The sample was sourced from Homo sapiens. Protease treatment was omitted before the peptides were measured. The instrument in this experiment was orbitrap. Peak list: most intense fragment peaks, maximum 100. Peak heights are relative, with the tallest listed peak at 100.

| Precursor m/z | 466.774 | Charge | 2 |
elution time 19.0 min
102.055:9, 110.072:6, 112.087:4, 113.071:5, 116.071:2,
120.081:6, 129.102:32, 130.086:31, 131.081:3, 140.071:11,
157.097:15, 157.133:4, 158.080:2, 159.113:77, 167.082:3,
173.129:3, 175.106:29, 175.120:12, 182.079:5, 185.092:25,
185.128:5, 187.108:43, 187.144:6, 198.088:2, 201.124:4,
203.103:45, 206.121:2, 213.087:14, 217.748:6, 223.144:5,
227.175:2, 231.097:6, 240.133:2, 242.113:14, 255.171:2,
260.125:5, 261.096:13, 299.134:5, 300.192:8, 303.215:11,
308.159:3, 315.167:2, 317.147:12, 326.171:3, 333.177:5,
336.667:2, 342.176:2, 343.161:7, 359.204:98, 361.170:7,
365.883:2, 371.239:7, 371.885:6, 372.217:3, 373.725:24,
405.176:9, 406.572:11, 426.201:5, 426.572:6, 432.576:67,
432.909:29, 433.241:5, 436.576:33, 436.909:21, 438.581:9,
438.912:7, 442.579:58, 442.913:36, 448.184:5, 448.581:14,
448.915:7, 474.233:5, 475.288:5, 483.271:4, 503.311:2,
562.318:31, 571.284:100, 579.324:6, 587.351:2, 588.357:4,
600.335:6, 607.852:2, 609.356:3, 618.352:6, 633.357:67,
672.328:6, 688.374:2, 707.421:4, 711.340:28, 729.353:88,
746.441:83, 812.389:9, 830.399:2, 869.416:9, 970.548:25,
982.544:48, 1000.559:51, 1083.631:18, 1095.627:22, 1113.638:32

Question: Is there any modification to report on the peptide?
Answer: Negative.

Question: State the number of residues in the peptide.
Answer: Its length is 9 residues.

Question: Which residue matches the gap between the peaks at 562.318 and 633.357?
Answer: Spacing 71.039 -> alanine (A), residue mass 71.037.

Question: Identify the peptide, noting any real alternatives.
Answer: SVIASAKEK (prob. 90%)

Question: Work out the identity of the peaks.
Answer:
475.29: y4
562.32: y5
633.36: y6
746.44: y7
373.73: y7^2+
187.11: b2
300.19: b3
129.10: y1-H2O
130.09: y1-NH3
159.11: a2
102.06: imm(E)

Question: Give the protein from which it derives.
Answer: Metabotropic glycine receptor (GPR158, Q5T848), residues 904 to 912.

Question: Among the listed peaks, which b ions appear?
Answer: b2 and b3.

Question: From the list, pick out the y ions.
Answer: y4, y5, y6 and y7.

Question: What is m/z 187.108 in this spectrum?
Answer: The signal at m/z 187.108 corresponds to b2, namely the first 2 residues (SV), charge 1+.